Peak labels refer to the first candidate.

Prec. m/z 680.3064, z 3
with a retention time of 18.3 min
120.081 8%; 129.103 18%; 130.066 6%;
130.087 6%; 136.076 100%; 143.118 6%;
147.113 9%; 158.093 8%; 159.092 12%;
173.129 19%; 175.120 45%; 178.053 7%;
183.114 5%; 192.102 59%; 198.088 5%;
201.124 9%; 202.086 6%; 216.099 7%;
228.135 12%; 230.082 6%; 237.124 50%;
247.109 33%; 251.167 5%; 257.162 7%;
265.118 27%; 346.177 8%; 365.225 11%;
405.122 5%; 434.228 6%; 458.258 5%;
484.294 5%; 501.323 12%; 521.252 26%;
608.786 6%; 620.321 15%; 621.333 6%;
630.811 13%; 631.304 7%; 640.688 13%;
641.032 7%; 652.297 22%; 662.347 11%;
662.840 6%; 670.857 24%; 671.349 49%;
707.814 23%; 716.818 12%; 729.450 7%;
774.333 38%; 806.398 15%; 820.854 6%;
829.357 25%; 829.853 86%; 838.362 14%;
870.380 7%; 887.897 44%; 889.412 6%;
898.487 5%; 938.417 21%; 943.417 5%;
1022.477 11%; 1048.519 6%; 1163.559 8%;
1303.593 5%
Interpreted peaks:
| m/z | ion |
|---|---|
| 175.120 | y1 +R |
| 521.252 | y4 +SC(cam)V |
| 620.321 | y5 +V |
| 806.398 | y6 +W |
| 1022.477 | y8 +SE |
| 608.786 | y9^2 +H(cam) |
| 1303.593 | y10 +S |
| 652.297 | y10^2 |
| 716.818 | y11^2 +E |
| 774.333 | y12^2 +D |
| 838.362 | y13^2 +Q |
| 887.897 | y14^2 +V |
| 938.417 | y15^2 +T |
| 265.118 | b2 +YT |
| 158.093 | y1-17 |
| 257.162 | y2-17 |
| 707.814 | y11-18^2 |
| 829.357 | y13-18^2 |
| 829.853 | y13-17^2 |
| 247.109 | b2-18 |
| 346.177 | b3-18 |
| 237.124 | a2 |
| 173.129 | internal-TV-28 |
| 183.114 | internal-TV-18 |
| 201.124 | internal-TV |
| 228.135 | internal-VQ |
| 136.076 | immonium Y |
| 159.092 | immonium W |
Best candidate: YTVQDESH(cam)SEWVSC(cam)VR
Confidence in the match: fairly confident, 90%
Other candidates: none
Molecular formula: C86H127N25O31S
Cleavages seen: 12 of 15
Source protein: Small ribosomal subunit protein RACK1 (RACK1, P63244)
Position in protein: 140-155
Protein's organism: Homo sapiens

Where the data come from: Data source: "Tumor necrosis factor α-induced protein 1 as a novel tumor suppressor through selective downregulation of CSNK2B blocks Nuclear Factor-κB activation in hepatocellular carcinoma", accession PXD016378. The sample derives from Homo sapiens. Conditions of this sample: strain: MHCC97H; material: cells; genotype: overexpression of Myc-tagged TNFAIP1; treatment: anti-Myc co-immunoprecipitation; extract: anti-Myc pull-down, in-gel tryptic digest. Digestion was done with trypsin. Tandem mass spectra were obtained on Q Exactive HF-X by means of HCD fragmentation.